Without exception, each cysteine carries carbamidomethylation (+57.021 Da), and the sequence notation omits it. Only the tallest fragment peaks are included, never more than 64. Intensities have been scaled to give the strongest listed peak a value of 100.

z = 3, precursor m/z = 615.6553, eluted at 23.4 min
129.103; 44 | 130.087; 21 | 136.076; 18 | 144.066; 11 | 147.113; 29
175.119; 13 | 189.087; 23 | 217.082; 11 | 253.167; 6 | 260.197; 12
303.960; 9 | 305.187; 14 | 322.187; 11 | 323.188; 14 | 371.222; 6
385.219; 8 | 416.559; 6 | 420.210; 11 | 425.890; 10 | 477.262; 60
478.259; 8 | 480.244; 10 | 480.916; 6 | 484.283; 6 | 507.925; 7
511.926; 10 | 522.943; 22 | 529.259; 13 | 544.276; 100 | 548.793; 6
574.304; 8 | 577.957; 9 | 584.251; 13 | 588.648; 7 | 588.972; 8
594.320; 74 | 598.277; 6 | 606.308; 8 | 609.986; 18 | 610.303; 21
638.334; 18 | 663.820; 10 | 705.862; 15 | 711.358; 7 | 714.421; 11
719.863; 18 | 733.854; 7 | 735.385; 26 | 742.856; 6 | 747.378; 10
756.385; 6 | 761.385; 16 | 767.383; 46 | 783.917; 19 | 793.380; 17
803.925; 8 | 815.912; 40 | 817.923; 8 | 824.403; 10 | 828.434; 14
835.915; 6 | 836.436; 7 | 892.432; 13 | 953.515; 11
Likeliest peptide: IRDSLRPDHGQYM[Oxidation]IK
Chance of being right: 0.99
Mods: oxidation on M13
Molecular formula: C79H129N25O24S
Intensity explained: 37%
Cleavages seen: 9 of 14
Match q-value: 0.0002
Protein's organism: Mus musculus
Neutral mass: 1843.944 Da
Residues the ladder does not order: R2-D3, S4-R6, P7-D8, H9-G10
Peak labels: 129.103 (y1-H2O), 130.087 (y1-NH3), 136.076 (imm Y), 147.113 (y1), 253.167 (b2-NH3), 260.197 (y2), 371.222 (b6(2+)), 385.219 (b3), 477.262 (b8(2+)), 574.304 (b10(2+)), 577.957 (y14(3+)), 594.320 (precursor-CH4SO(3+)), 638.334 (b11(2+)), 719.863 (b12(2+)), 793.380 (b13(2+)), 828.434 (y7-CH4SO), 892.432 (y7), 953.515 (b8)

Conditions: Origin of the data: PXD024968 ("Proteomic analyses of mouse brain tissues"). The analysed material came from Mus musculus. Digestion was done with trypsin. Recorded with HCD fragmentation (instrument: Q Exactive HF).